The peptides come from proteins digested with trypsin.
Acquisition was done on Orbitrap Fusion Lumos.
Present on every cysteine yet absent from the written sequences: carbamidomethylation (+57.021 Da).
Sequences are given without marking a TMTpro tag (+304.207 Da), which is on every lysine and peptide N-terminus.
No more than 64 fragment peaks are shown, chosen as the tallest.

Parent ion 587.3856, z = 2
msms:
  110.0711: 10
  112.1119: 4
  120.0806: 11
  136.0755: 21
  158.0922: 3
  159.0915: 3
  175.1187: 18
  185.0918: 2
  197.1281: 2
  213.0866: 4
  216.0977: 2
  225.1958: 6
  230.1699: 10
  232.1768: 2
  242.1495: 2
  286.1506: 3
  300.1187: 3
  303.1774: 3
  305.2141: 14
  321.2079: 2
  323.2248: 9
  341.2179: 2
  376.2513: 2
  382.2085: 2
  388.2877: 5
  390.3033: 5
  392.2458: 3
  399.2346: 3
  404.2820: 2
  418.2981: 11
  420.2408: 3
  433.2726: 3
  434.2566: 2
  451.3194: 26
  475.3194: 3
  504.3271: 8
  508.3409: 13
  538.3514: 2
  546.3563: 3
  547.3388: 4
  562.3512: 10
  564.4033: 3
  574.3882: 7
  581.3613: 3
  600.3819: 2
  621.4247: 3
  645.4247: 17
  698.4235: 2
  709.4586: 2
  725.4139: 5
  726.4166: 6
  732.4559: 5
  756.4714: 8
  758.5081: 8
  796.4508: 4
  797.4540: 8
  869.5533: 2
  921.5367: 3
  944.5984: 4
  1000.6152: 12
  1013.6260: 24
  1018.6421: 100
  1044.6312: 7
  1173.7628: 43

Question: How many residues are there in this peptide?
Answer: Peptide length = 8 residues.

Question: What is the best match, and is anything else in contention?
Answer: {"IGVAILQR": "secure, 99%"}

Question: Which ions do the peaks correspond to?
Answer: 175.1187 is y1; 303.1774 is y2; 600.3819 is y5; 756.4714 is y7; 418.2981 is b1; 475.3194 is b2; 574.3882 is b3; 645.4247 is b4; 758.5081 is b5; 158.0922 is y1-17; 286.1506 is y2-17; 399.2346 is y3-17; 390.3033 is a1; 1173.7628 is prec; 305.2141 is intact tag

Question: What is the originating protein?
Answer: U3 small nucleolar RNA-associated protein 25 homolog (Utp25, Q8BTT6), residues 443 to 450.

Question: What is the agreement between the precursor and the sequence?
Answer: The calculated m/z comes out at 587.3856, for an error of +0.1 ppm.

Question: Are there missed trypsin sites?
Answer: No, none.